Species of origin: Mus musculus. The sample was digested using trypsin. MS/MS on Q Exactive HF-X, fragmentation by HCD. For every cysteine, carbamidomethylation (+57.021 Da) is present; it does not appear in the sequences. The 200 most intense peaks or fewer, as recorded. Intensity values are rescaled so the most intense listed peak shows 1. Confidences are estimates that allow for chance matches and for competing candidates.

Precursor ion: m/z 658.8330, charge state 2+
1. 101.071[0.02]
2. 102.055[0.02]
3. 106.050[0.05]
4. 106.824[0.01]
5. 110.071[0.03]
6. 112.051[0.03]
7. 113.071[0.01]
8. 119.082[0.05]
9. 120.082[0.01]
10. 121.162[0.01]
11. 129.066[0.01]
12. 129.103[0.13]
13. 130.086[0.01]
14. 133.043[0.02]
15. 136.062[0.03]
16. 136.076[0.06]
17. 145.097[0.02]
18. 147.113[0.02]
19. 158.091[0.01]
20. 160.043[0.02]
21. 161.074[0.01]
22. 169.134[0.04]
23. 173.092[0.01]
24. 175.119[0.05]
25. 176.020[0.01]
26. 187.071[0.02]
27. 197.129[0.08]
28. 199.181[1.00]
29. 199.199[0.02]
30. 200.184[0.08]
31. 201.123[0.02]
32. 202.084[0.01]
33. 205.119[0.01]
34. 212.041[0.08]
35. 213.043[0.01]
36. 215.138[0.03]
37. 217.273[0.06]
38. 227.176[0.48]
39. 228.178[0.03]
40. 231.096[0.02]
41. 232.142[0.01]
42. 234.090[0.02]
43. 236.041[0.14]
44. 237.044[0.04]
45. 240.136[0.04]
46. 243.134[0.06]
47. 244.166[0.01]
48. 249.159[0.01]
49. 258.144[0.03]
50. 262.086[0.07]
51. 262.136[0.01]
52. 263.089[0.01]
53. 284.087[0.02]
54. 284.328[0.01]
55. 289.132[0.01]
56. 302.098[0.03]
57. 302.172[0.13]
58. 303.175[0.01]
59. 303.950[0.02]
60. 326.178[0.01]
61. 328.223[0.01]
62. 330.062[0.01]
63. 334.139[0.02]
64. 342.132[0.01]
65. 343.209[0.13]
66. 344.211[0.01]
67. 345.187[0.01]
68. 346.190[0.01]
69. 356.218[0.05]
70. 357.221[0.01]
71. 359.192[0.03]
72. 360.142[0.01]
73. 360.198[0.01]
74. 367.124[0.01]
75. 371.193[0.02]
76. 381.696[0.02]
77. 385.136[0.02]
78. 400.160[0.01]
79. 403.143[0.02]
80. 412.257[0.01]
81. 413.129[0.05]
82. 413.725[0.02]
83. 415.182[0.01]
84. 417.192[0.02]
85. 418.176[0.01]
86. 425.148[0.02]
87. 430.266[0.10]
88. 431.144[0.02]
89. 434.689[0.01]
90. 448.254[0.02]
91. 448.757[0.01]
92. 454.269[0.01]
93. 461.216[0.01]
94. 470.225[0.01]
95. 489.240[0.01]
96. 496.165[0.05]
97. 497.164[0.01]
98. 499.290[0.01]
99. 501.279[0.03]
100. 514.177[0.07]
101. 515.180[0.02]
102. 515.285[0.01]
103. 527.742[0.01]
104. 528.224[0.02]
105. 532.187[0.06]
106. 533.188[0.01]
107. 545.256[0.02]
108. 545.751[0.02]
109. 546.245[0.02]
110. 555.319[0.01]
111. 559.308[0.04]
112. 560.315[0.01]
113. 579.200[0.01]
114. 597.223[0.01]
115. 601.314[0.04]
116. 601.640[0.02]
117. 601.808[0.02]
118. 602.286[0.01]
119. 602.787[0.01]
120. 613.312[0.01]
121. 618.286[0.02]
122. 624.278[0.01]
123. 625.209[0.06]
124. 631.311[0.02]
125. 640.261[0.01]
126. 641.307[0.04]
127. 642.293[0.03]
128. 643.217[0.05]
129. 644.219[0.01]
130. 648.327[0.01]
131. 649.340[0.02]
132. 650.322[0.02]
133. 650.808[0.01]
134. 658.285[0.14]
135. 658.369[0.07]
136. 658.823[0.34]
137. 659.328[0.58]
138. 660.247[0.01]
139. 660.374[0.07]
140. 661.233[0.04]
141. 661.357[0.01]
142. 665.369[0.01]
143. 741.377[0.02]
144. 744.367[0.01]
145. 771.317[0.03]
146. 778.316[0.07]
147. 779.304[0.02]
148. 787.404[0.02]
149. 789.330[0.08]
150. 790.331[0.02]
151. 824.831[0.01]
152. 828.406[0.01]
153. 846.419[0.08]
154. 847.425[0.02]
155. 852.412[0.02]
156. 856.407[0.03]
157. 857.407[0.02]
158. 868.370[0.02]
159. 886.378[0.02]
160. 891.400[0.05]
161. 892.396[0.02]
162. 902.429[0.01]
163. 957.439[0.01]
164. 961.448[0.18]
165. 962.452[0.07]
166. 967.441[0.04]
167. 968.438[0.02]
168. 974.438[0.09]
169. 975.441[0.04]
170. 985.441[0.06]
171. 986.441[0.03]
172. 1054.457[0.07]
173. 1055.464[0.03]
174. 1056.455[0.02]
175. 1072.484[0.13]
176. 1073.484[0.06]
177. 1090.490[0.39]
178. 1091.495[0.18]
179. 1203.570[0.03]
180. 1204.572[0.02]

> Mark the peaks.
immonium E at 102.055, y1 at 106.050, PV-CO internal at 169.134, GE internal at 187.071, PV internal at 197.129, a2 at 199.181, a2 isotope at 200.184, y2 at 205.119, IE-CO internal at 215.138, b2 at 227.176, b2 isotope at 228.178, ET internal at 231.096, EK-H2O internal at 240.136, IE internal at 243.134, EK internal at 258.144, EN[Deamidated]G-H2O internal at 284.087, EN[Deamidated]G internal at 302.098, y3 at 302.172, y3 isotope at 303.175, a3 at 328.223, ETE-H2O internal at 342.132, b3 at 356.218, b3 isotope at 357.221, TEK internal at 359.192, ETE internal at 360.142, TEK internal isotope at 360.198, N[Deamidated]GET internal at 403.143, y4-H2O at 412.257, IEN[Deamidated]G internal at 415.182, y4 at 430.266, EN[Deamidated]GE internal at 431.144, EKPV internal at 454.269, y10++ at 545.751, y5 at 559.308, y5 isotope at 560.315, y11++ at 602.286, y11++ isotope at 602.787, prec-NH3++ at 650.322, y8-H2O at 828.406, y8 at 846.419, y8 isotope at 847.425, y9 at 961.448, y9 isotope at 962.452, y10-H2O at 1072.484, y10-H2O isotope at 1073.484, y10 at 1090.490, y10 isotope at 1091.495, y11 at 1203.570, y11 isotope at 1204.572

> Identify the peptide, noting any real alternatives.
1. IIEN[Deamidated]GETEKPVS, probability 0.99